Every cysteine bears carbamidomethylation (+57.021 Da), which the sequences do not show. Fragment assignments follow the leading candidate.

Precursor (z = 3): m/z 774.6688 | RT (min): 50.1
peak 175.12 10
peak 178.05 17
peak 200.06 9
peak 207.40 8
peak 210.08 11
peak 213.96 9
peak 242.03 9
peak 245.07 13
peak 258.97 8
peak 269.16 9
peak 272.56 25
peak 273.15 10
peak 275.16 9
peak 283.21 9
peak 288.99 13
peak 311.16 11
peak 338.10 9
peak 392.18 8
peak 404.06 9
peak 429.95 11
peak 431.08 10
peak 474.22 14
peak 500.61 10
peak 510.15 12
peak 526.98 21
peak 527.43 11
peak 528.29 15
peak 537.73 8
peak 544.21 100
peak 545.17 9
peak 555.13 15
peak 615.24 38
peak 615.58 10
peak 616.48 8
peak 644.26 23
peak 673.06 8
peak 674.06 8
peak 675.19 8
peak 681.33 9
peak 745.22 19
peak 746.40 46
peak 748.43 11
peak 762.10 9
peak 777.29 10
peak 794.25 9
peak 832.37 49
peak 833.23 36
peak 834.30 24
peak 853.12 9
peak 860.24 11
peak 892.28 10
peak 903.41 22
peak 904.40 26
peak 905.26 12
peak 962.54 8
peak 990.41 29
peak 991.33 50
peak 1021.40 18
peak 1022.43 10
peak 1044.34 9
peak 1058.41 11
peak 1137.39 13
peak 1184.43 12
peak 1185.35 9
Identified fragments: {"y1": 175.12, "y5": 544.21, "y5+i": 545.17, "y6": 615.24, "y8": 832.37, "y9": 903.41, "y10 or y17²⁺": 990.41, "y11": 1137.39}
Peptide call: IN(deam)NCKFDEYFSAGCAPGSQR (0.30) or INNCKFDEYFSAGCAPGSQ(deam)R (0.15) or INNCKFDEYFSAGCAPGSQR at M+1 (0.15) or INN(deam)CKFDEYFSAGCAPGSQR (0.10) or none of these (0.30)
Neutral mass: 2320.985 Da

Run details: For digestion, trypsin was used. Fragmentation by HCD. Low-resolution MS/MS; allow 0.5 m/z on fragment masses.